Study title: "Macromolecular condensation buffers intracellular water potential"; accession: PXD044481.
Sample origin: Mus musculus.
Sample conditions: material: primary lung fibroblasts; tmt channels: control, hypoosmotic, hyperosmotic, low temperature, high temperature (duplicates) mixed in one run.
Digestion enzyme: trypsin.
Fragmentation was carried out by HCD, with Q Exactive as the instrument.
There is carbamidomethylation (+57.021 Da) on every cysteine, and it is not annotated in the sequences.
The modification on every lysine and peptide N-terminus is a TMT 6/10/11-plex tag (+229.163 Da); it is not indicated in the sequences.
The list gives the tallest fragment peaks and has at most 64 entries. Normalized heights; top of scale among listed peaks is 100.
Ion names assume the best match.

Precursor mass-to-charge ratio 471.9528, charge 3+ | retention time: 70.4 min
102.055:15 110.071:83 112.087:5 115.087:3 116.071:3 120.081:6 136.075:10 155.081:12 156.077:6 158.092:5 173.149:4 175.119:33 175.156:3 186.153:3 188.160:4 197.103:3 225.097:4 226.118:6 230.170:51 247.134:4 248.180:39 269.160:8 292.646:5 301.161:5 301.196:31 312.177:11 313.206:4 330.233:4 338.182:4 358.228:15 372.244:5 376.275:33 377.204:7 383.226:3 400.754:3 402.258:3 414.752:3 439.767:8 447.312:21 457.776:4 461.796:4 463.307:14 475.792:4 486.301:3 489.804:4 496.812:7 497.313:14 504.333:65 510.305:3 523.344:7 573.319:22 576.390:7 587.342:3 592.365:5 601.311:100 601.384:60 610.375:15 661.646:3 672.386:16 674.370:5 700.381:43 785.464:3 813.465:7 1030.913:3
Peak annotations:
376.28 → y1 +K
447.31 → y2 +A
504.33 → y3 +G
601.38 → y4 +P
301.20 → y4^2
358.23 → b1 +Q
601.31 → b3 +NE
700.38 → b4 +V
813.47 → b5 +L
330.23 → a1
573.32 → a3
672.39 → a4
155.08 → internal-PG
226.12 → internal-PGA
102.06 → imm(E)
230.17 → intact tag
Plausible peptides:
* QNEVLPGAK 99%
Modifications: only the fixed ones
Explained intensity: 56%
Bond coverage: 7 of 8
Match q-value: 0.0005
Source protein: Autophagy-related protein 2 homolog B (Atg2b, Q80XK6)
Taxon: Mus musculus
Neutral mass: 1412.837 Da
Stretches of unproven order: N2-E3